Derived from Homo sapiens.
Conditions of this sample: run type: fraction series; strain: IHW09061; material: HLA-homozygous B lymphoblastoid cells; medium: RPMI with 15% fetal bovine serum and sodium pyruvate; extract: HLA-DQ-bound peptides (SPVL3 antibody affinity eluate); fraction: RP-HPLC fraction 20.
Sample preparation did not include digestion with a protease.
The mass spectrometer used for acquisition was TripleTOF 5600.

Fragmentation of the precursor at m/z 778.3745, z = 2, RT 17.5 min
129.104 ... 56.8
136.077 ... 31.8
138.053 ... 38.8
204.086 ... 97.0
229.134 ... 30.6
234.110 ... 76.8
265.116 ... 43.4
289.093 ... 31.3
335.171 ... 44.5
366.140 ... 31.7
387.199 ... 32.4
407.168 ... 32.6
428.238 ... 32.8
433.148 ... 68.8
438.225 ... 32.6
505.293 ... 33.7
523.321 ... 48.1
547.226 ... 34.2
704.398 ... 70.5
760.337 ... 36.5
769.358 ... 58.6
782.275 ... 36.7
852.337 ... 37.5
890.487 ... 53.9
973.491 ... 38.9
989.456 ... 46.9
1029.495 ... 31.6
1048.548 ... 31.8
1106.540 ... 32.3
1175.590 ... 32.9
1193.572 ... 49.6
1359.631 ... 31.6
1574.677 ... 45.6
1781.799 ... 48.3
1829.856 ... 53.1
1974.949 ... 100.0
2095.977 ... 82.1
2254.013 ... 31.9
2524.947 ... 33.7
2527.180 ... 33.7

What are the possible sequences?
LGEKLYWTDSETN (confidence 99%)

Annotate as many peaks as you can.
136.077: imm(Y)
234.110: y2
428.238: b4
433.148: y4-NH3
523.321: b5-H2O
704.398: b6
769.358: p-H2O 2+
852.337: y7
890.487: b7
973.491: b8-H2O
1106.540: b9
1175.590: b10-H2O
1193.572: b10

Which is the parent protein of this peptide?
Low-density lipoprotein receptor-related protein 6 (LRP6, O75581), residues 105 to 117.

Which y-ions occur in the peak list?
y2 and y7.

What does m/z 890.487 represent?
It is b7 at m/z 890.487: the first 7 residues (LGEKLYW), charge 1+.